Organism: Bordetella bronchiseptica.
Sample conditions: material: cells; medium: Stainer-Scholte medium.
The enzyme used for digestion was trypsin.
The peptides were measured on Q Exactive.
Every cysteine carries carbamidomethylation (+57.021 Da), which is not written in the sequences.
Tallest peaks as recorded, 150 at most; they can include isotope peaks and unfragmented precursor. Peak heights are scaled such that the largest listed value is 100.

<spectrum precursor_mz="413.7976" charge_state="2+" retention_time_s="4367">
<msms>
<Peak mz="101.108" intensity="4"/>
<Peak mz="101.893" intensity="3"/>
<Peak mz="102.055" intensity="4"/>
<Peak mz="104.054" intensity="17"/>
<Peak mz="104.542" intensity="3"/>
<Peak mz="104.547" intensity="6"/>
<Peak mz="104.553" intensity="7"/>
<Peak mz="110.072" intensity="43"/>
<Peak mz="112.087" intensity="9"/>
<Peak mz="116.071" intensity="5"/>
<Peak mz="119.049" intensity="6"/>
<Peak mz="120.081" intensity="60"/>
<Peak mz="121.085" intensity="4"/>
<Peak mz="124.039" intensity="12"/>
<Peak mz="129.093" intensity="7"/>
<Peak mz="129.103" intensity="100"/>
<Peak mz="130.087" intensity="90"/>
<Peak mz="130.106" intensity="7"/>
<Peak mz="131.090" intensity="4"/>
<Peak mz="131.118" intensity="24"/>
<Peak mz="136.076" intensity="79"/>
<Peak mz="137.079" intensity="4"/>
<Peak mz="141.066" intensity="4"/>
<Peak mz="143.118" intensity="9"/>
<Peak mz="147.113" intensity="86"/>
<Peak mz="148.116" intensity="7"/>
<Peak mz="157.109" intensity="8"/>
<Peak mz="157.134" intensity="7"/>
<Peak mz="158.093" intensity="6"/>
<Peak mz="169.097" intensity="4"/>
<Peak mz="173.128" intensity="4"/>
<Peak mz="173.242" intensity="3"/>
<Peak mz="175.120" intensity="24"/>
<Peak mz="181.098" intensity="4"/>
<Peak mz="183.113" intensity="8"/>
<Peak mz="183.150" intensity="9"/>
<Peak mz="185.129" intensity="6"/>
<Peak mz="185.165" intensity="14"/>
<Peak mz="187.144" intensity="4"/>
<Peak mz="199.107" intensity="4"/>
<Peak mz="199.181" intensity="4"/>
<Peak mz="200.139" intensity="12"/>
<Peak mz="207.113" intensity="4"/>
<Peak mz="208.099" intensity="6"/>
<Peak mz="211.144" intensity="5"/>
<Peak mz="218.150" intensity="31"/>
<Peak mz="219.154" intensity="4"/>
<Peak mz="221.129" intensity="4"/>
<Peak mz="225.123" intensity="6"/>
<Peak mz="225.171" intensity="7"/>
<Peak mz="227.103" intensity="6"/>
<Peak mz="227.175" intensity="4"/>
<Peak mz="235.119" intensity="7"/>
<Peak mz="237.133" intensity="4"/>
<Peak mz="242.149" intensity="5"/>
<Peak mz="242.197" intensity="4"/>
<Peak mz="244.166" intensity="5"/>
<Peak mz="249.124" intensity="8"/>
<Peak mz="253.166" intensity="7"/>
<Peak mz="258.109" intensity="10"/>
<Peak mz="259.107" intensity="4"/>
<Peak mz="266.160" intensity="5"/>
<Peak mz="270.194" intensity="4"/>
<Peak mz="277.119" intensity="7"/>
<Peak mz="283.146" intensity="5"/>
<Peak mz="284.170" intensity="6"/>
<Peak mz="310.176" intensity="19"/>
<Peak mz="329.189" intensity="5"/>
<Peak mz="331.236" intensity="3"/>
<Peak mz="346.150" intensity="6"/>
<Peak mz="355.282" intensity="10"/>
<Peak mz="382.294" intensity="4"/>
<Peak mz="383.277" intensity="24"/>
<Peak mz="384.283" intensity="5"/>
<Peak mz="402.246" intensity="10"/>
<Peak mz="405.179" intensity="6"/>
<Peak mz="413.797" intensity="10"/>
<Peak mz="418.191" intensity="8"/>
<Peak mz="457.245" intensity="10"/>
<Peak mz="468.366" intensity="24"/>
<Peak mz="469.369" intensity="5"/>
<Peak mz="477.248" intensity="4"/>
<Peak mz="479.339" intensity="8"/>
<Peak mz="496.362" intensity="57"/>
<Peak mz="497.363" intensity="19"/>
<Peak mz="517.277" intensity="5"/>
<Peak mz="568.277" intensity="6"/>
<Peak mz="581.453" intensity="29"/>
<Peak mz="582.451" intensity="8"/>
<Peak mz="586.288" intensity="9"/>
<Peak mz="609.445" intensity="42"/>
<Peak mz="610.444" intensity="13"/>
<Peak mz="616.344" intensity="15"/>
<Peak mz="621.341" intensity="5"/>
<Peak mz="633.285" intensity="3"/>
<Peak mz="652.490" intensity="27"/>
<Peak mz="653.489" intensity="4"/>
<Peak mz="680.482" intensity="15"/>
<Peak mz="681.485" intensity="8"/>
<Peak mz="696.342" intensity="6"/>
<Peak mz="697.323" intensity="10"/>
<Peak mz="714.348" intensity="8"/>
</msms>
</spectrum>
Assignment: RIILLAK
Certainty: 99%
Modified residues: none; Chemical formula: C39H75N11O8; Theoretical neutral mass: 825.5800 Da; From protein: Adenosylhomocysteinase (ahcY, Q7WQX5); Position in protein: 374-380; Neutral mass: 825.581 Da
What each peak is:
101.108  imm(K)
112.087  imm(R-NH3)
129.103  y1-H2O
130.087  y1-NH3
130.106  y1-H2O iso1
131.090  y1-NH3 iso1
147.113  y1
148.116  y1 iso1
200.139  y2-H2O
218.150  y2
219.154  y2 iso1
242.197  a2
253.166  b2-NH3
270.194  b2
331.236  y3
355.282  a3
383.277  b3
384.283  b3 iso1
413.797  p(2+)
468.366  a4
469.369  a4 iso1
479.339  b4-NH3
496.362  b4
497.363  b4 iso1
581.453  a5
609.445  b5
610.444  b5 iso1
652.490  a6
653.489  a6 iso1
680.482  b6
681.485  b6 iso1